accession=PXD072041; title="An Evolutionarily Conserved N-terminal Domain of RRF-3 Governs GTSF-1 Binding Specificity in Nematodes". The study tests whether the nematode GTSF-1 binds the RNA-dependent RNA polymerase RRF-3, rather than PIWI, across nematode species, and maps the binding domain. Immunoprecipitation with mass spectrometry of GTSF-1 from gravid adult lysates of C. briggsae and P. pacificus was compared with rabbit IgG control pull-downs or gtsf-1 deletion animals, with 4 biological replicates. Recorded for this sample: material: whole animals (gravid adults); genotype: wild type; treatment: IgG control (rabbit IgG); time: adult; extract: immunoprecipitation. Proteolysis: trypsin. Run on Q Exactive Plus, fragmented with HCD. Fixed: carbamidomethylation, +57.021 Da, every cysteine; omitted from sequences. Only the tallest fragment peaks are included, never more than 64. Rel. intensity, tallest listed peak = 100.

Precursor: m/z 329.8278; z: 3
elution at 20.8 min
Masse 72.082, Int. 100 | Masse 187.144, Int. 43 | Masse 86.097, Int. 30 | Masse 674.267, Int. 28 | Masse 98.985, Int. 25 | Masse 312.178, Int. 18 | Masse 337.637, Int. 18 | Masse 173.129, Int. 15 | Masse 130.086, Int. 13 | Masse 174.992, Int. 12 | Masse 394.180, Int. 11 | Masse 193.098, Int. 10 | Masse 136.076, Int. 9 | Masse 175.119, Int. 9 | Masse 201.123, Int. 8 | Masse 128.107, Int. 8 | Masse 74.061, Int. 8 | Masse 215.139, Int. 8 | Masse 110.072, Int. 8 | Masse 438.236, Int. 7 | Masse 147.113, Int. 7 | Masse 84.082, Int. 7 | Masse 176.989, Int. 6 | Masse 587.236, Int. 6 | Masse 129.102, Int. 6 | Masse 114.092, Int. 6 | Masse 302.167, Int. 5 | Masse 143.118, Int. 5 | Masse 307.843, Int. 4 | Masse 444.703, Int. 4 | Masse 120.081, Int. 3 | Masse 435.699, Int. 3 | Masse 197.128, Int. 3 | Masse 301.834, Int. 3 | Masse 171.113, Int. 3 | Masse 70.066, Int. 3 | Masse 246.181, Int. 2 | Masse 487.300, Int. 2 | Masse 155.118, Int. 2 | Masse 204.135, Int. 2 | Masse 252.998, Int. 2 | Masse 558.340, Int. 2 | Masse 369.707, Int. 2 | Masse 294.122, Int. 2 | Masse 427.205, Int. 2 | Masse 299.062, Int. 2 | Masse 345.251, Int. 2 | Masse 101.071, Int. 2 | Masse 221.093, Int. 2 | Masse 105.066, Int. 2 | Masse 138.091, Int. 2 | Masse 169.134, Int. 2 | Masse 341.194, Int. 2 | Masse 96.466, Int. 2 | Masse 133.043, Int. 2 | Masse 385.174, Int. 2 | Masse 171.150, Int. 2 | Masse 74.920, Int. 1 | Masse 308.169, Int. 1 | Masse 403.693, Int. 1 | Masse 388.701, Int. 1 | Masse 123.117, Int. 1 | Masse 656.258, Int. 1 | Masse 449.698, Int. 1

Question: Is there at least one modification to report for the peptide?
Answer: No modification to report.

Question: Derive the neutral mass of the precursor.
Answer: By the relation M = (m/z − 1.00728) × 3, M is 986.462 Da.

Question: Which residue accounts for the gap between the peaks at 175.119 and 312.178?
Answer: A difference of 137.059 is observed; it matches histidine (H), residue mass 137.059.

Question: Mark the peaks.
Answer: y1 +R 175.119, y2 +H 312.178, y3 +D 427.205, y4 +C 587.236, y4^2+ 294.122, y5 +S 674.267, y5^2+ 337.637, y6^2+ +L 394.180, y7^2+ +T 444.703, b2 +VT 201.123, y5-H2O 656.258, y6-H2O^2+ 385.174, y7-H2O^2+ 435.699, a2 173.129, internal TL-CO 187.144, internal TL-H2O 197.128, internal TL 215.139, imm V 72.082, imm T 74.061, imm L/I 86.097, imm H 110.072, imm C(cam) 133.043

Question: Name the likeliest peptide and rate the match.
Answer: {"VTLSCDHR": "99%"}

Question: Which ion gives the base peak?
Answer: Peak m/z 72.082 -> imm V: the immonium ion of valine.